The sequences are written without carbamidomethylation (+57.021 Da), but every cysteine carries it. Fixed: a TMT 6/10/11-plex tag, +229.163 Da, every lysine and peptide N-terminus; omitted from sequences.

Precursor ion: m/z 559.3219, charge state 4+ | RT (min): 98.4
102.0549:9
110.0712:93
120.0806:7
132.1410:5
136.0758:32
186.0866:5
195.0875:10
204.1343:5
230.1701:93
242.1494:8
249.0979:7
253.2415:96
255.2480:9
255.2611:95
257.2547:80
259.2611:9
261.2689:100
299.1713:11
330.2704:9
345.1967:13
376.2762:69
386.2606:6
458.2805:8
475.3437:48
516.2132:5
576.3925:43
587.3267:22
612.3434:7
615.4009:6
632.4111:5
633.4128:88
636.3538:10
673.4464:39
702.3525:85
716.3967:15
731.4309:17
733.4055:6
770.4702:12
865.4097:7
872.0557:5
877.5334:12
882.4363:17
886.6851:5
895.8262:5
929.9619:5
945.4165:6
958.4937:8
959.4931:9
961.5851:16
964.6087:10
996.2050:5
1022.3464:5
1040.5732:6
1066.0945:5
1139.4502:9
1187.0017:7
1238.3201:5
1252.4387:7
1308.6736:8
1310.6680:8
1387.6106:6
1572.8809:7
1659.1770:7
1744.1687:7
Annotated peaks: 110.0712 is H immonium; 230.1701 is intact tag; 633.4128 is y4; 702.3525 is b4; 376.2762 is y1; 475.3437 is y2; 576.3925 is y3; 136.0758 is Y immonium; 587.3267 is b3; 345.1967 is b1; 770.4702 is y5; 636.3538 is internal DYK; 102.0549 is E immonium; 458.2805 is b2; 865.4097 is b5; 615.4009 is y4-H2O
Proposed sequence: DLEDYKIEHGTVK (confident)
Elemental formula: C92[13C]12H167N20[15N]3O30
Error: +1.0 ppm
Intensity explained: 46%
Bond coverage: 10 of 12
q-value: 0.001
From protein: glutamate dehydrogenase [NAD(P)(+)] (MGAL_10B037537, A0A8B6DR79)
Position in protein: 331-343
Organism: Mytilus galloprovincialis
Measured neutral mass: 2233.258 Da
Residues whose order the peaks leave open: K6-E8

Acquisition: The material is from Mytilus galloprovincialis. Sample conditions: run type: fraction series; material: gills; mixed conditions: control, solvent control (acetone) and TDCPP 10 µg/L at 7 and 28 days; extract: high pH reversed-phase peptide fraction; fraction: fraction 5. Digestion: trypsin. Spectra from LTQ Orbitrap Elite.